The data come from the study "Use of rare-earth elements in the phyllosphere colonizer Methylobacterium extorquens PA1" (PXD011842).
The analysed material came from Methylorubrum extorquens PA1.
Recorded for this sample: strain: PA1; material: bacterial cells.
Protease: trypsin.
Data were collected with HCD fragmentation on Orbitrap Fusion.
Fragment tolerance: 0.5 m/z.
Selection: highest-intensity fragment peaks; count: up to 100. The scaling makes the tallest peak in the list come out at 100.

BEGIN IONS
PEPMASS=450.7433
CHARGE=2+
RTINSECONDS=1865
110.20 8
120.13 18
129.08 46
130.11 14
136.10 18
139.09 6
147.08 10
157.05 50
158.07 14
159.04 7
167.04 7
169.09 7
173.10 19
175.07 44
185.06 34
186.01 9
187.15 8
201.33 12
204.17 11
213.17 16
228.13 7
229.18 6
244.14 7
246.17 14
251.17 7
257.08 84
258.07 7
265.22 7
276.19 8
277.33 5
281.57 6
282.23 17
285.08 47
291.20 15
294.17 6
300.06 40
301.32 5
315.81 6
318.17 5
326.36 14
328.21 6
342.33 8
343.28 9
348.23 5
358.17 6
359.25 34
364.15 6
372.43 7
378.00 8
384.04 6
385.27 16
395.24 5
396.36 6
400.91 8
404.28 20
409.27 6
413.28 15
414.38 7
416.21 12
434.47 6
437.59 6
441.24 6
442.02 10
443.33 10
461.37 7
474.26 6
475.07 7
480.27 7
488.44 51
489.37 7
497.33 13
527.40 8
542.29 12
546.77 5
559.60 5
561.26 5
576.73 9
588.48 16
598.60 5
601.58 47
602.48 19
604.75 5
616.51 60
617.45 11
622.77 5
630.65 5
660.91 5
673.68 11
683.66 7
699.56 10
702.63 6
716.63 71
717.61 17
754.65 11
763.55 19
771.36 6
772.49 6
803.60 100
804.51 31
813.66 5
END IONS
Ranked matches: {"PSDIEIAR": "confident"}
Chemical formula: C38H65N11O14
Mass error: +0.9 ppm
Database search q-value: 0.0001
From protein: Formate--tetrahydrofolate ligase (fhs, A9VZT0)
Taxon: Methylorubrum extorquens
Precursor neutral mass: 899.472 Da
Stretches of unproven order: none
Peak labels: a2 or y1-H2O 157.05 | y1 175.07 | b2 185.06 | y2 246.17 | b3-H2O 282.23 | b3 300.06 | y3-NH3 342.33 | y3 359.25 | b4-H2O 395.24 | b4 413.28 | precursor-H2O²⁺ 442.02 | y4 488.44 | y4 M+1 489.37 | b5 542.29 | y5 601.58 | y5 M+1 602.48 | y6 716.63 | y6 M+1 717.61 | y7 803.60 | y7 M+1 804.51